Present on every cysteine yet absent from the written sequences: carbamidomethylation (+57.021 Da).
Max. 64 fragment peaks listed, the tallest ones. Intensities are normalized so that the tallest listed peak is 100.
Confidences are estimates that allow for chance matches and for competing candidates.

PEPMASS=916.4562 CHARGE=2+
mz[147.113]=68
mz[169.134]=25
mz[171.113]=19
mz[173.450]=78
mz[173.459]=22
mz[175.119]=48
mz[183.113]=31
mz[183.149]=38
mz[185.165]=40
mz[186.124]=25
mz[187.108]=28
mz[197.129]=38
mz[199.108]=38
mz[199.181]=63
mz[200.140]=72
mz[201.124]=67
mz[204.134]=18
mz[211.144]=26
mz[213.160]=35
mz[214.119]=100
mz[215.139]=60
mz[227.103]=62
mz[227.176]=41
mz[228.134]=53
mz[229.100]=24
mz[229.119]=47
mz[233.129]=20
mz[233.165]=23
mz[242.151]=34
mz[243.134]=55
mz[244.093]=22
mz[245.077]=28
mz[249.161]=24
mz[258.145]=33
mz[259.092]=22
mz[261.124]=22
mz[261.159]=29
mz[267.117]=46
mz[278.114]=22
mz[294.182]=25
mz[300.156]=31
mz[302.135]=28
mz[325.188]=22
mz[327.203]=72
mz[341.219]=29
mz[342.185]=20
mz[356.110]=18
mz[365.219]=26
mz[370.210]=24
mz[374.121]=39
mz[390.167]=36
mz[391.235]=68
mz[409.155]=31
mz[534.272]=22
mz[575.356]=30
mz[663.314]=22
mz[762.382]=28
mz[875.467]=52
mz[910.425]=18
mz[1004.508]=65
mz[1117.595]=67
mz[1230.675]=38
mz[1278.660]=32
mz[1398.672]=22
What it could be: {"VEDEELLELVEMEVR": "99%"}
Calculated mass: 1830.8921 Da
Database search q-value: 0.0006
Source protein: Elongation factor Tu (tuf, Q8R603)
Location: 141-155
Taxon: Fusobacterium nucleatum
Observed mass: 1830.898 Da
Cleavage: one end was not made by the enzyme
Labelled peaks:
1117.595 → y9
201.124 → a2
1004.508 → y8
875.467 → y7
175.119 → y1
229.119 → b2
1230.675 → y10
762.382 → y6
534.272 → y4
663.314 → y5

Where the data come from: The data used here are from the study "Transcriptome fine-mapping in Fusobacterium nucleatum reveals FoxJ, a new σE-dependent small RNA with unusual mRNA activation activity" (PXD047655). Sample origin: Fusobacterium nucleatum subsp. nucleatum ATCC 23726. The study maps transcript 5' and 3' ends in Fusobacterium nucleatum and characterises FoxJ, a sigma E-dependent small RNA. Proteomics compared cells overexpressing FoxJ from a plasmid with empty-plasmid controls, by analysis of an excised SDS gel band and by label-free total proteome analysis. Protease used: trypsin. Fragmentation by HCD; spectra measured on Orbitrap Fusion.